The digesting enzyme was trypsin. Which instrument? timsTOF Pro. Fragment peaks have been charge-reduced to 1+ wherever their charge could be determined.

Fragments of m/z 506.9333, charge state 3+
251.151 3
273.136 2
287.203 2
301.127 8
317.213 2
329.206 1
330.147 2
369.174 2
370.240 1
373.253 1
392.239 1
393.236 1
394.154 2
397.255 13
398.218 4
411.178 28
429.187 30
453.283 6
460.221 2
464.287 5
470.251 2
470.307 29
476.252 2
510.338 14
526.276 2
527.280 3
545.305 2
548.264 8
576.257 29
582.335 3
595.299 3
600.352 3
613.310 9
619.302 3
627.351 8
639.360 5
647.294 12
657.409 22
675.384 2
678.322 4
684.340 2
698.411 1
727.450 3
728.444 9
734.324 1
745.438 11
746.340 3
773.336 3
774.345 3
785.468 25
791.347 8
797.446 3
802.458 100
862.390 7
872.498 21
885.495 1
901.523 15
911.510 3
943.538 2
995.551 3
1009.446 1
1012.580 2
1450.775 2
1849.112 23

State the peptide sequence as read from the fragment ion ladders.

Precursor (3+) at m/z 506.9333: neutral mass 1517.778 Da.

Take water plus a proton (19.018) as the start and read the y series from the C-terminus:
y? 397.255: +378.237 = a gap that this step does not resolve
y? 510.338: +113.083 = L/I
y? 657.409: +147.071 = F
y? 728.444: +71.035 = A
y? 785.468: +57.024 = G
y? 872.498: +87.030 = S
y? 943.538: +71.040 = A
End of the y ladder to MH+: 575.25 = a gap that this step does not resolve

In the b series, reading runs from the N-terminus and begins at a proton (1.007):
b2 301.127: +300.120 = tentatively H + Y, or N + W, order unknown
b3 429.187: +128.060 = Q
b4 576.257: +147.070 = F
b5 647.294: +71.037 = A
b6 734.324: +87.030 = S
b7 791.347: +57.023 = G
b8 862.390: +71.043 = A
b9 1009.446: +147.056 = F

These steps get as far as <gap 300.120>QFASGAFL<gap 378.237>, leaving the gaps open. L is written for L/I.

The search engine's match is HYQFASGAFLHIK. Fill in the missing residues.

300.120 Da is HY, whose residues add up to 300.122.
378.237 Da is HIK, whose residues add up to 378.238.
Total: 1517.778 Da calculated, 1517.778 Da from the precursor.

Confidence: 99%
Labelled peaks: internal LH (251.151); a2 (273.136); b2 (301.127); y5^2+ (329.206); y7^2+ (393.236); y3 (397.255); internal FLH (398.218); b3-H2O (411.178); b3 (429.187); y4 (510.338); a4 (548.264); b4 (576.257); a5 (619.302); b5 (647.294); y5 (657.409); b12-NH3^2+ (678.322); y6 (728.444); b6 (734.324); b7-H2O (773.336); y7 (785.468); b7 (791.347); b8 (862.390); y8 (872.498); y9 (943.538); b9 (1009.446)